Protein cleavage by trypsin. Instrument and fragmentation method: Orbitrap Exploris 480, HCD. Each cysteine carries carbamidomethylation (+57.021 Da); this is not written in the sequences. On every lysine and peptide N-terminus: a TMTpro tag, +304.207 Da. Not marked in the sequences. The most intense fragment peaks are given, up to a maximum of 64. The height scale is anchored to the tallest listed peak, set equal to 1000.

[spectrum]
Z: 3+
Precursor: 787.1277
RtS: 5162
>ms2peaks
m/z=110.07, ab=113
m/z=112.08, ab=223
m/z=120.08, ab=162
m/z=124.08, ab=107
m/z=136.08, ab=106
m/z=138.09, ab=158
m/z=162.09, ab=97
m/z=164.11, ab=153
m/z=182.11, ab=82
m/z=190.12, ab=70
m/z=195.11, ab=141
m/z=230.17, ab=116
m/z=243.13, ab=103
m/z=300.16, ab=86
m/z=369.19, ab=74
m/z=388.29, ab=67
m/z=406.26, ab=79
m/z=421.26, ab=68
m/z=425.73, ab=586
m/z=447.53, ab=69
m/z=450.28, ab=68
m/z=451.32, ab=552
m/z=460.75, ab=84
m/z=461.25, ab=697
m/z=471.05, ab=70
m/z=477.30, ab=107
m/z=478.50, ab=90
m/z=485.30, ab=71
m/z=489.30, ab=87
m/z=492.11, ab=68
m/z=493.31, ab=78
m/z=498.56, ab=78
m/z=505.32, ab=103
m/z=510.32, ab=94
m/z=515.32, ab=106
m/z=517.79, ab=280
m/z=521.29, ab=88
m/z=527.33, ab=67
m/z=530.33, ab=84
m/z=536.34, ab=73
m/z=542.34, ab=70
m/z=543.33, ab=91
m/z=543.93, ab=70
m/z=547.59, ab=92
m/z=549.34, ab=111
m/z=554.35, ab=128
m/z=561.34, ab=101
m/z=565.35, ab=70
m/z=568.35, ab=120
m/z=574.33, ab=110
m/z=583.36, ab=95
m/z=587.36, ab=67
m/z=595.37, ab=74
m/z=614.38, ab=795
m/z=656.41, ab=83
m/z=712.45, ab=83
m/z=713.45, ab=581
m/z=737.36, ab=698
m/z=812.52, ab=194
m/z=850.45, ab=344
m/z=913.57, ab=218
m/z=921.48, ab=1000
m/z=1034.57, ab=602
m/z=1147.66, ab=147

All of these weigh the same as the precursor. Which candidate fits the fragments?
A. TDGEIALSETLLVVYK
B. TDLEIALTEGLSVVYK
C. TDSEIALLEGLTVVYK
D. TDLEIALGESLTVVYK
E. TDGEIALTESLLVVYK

C, that is, TDSEIALLEGLTVVYK. Count the b and y ions that match: 6 for A, 7 for B, 12 for C, 7 for D and 6 for E.

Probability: 99%
Fragment ions: y1 at 451.32 | y2 at 614.38 | y3 at 713.45 | y4 at 812.52 | y5 at 913.57 | y7++ at 542.34 | b2 at 521.29 | b4 at 737.36 | b5 at 850.45 | b6 at 921.48 | b7 at 1034.57 | b8 at 1147.66 | y6-NH3++ at 505.32 | internal EI at 243.13 | internal LEG at 300.16 | imm(Y) at 136.08